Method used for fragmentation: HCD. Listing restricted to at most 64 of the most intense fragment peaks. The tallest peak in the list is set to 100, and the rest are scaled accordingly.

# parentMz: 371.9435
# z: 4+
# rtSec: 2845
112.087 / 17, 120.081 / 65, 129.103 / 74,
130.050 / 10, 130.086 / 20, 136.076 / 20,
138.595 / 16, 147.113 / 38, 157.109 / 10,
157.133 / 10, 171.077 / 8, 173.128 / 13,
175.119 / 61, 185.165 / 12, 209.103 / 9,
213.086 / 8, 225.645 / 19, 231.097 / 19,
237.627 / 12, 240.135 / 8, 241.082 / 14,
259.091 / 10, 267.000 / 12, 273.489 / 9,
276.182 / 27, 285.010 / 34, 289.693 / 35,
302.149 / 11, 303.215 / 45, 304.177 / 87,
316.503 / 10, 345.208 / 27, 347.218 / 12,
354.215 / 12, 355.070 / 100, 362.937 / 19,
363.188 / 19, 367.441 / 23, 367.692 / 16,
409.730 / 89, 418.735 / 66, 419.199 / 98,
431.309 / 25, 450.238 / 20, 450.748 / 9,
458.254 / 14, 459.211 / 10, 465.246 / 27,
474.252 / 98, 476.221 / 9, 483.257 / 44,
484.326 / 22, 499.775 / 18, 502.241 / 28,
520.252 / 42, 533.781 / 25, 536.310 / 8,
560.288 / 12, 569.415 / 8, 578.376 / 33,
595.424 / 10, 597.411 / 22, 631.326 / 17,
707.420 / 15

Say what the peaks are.
y(1) +R	175.119
y(2) +K	303.215
y(3) +K	431.309
y(4) +F	578.376
y(4)^2	289.693
y(5) +E	707.420
y(5)^2	354.215
y(6)^2 +E	418.735
y(7)^2 +E	483.257
y(8)^2 +T	533.781
b(2) +RF	304.177
b(4) +DT	520.252
y(1)-18	157.109
y(5)-18^2	345.208
y(6)-18^2	409.730
y(7)-18^2	474.252
b(4)-18	502.241
a(2)	276.182
prec-18^4	367.441
internal TE-18	213.086
internal TE	231.097
internal EE-18	241.082
internal EE	259.091
R-17 immonium	112.087
F immonium	120.081
prec-18^4 M+1	367.692

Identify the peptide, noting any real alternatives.
#1 RFDTEEEFKKR - 99%

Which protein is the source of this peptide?
Arginine--tRNA ligase, cytoplasmic (RARS1, P54136), residues 279 to 289.

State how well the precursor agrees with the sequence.
m/z (calc) = 371.9428; error = +2.0 ppm.

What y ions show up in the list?
y1, y2, y3, y4, y5, y6, y7 and y8.